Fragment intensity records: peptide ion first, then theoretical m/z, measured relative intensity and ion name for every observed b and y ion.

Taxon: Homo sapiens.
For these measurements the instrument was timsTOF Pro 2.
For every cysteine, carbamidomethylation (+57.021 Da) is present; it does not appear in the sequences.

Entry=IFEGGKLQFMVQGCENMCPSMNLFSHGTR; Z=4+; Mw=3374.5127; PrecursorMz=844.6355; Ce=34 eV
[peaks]
mz:689.863; relInt:999; annotation:b12++
mz:1065.467; relInt:938; annotation:b18++
mz:1063.437; relInt:863; annotation:y18++
mz:625.834; relInt:843; annotation:b11++
mz:510.779; relInt:822; annotation:b9++
mz:703.819; relInt:802; annotation:y12++
mz:632.340; relInt:775; annotation:b6
mz:817.432; relInt:734; annotation:y7
mz:999.408; relInt:727; annotation:y17++
mz:1246.600; relInt:591; annotation:y11
mz:704.347; relInt:584; annotation:y6
mz:1250.660; relInt:578; annotation:b11
mz:1252.026; relInt:578; annotation:y21++
mz:1113.994; relInt:544; annotation:b19++
mz:390.202; relInt:503; annotation:b3
mz:504.245; relInt:503; annotation:b5
mz:1178.492; relInt:455; annotation:y20++
mz:1149.547; relInt:442; annotation:y10
mz:261.160; relInt:401; annotation:b2
mz:873.483; relInt:387; annotation:b8
mz:1112.971; relInt:380; annotation:y19++
mz:470.247; relInt:340; annotation:y4
mz:557.279; relInt:340; annotation:y5
mz:826.361; relInt:265; annotation:y14++
mz:1537.671; relInt:197; annotation:y13
mz:1020.551; relInt:170; annotation:b9
mz:1378.719; relInt:143; annotation:b12
mz:1151.592; relInt:68; annotation:b10
mz:466.241; relInt:61; annotation:y8++

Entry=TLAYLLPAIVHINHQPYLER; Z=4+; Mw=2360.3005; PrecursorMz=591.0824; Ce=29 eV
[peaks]
mz:677.362; relInt:999; annotation:y5
mz:562.324; relInt:958; annotation:b5
mz:891.507; relInt:958; annotation:b16++
mz:900.499; relInt:882; annotation:y15++
mz:843.957; relInt:816; annotation:y14++
mz:653.836; relInt:782; annotation:y10++
mz:580.309; relInt:516; annotation:y4
mz:759.912; relInt:516; annotation:y12++
mz:805.420; relInt:441; annotation:y6
mz:956.582; relInt:408; annotation:b9
mz:1056.522; relInt:408; annotation:y8

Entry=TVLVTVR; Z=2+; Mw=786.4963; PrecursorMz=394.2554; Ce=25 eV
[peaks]
mz:587.388; relInt:999; annotation:y5
mz:413.276; relInt:110; annotation:b4
mz:274.187; relInt:103; annotation:y2
mz:686.456; relInt:101; annotation:y6
mz:314.207; relInt:83; annotation:b3
mz:201.123; relInt:80; annotation:b2

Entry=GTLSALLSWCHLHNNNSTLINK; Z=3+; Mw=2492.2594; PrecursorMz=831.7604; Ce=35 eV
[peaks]
mz:359.193; relInt:999; annotation:b4
mz:875.926; relInt:825; annotation:y14++
mz:577.799; relInt:770; annotation:y10++
mz:919.442; relInt:463; annotation:y15++
mz:1068.044; relInt:458; annotation:y18++
mz:656.398; relInt:440; annotation:b7
mz:1111.560; relInt:412; annotation:y19++
mz:975.984; relInt:367; annotation:y16++
mz:1032.526; relInt:339; annotation:y17++
mz:543.314; relInt:321; annotation:b6
mz:1154.591; relInt:321; annotation:y10
mz:1017.532; relInt:289; annotation:y9
mz:702.871; relInt:92; annotation:y12++

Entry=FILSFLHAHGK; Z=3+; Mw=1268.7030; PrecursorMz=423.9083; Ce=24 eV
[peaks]
mz:448.741; relInt:999; annotation:y8++
mz:275.148; relInt:963; annotation:y5++
mz:405.224; relInt:704; annotation:y7++
mz:1009.558; relInt:661; annotation:y9
mz:505.283; relInt:633; annotation:y9++
mz:412.230; relInt:410; annotation:y4
mz:896.474; relInt:410; annotation:y8
mz:549.289; relInt:402; annotation:y5
mz:809.442; relInt:201; annotation:y7
mz:662.373; relInt:187; annotation:y6

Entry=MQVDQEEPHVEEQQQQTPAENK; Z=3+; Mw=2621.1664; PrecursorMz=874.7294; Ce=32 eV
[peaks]
mz:597.266; relInt:999; annotation:b10++
mz:726.309; relInt:896; annotation:b12++
mz:1238.538; relInt:834; annotation:b21++
mz:1182.041; relInt:813; annotation:y20++
mz:1010.964; relInt:723; annotation:y17++
mz:260.106; relInt:675; annotation:b2
mz:1074.993; relInt:641; annotation:y18++
mz:915.453; relInt:627; annotation:y8
mz:790.338; relInt:599; annotation:b13++
mz:1132.507; relInt:593; annotation:y19++
mz:474.202; relInt:558; annotation:b4
mz:359.175; relInt:503; annotation:b3
mz:731.303; relInt:469; annotation:b6
mz:461.235; relInt:455; annotation:y4
mz:860.345; relInt:413; annotation:b7
mz:1032.950; relInt:407; annotation:b17++
mz:558.288; relInt:379; annotation:y5
mz:390.198; relInt:365; annotation:y3
mz:787.394; relInt:317; annotation:y7

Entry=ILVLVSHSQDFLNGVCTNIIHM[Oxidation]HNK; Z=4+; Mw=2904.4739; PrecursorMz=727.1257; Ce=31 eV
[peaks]
mz:691.837; relInt:999; annotation:y11++
mz:795.393; relInt:976; annotation:y6
mz:642.303; relInt:938; annotation:y10++
mz:326.244; relInt:922; annotation:b3
mz:1092.605; relInt:907; annotation:b10
mz:1184.550; relInt:891; annotation:y20++
mz:777.369; relInt:807; annotation:y13++
mz:227.175; relInt:792; annotation:b2
mz:833.911; relInt:730; annotation:y14++
mz:538.396; relInt:715; annotation:b5
mz:720.348; relInt:707; annotation:y12++
mz:620.340; relInt:538; annotation:b11++
mz:1239.673; relInt:169; annotation:b11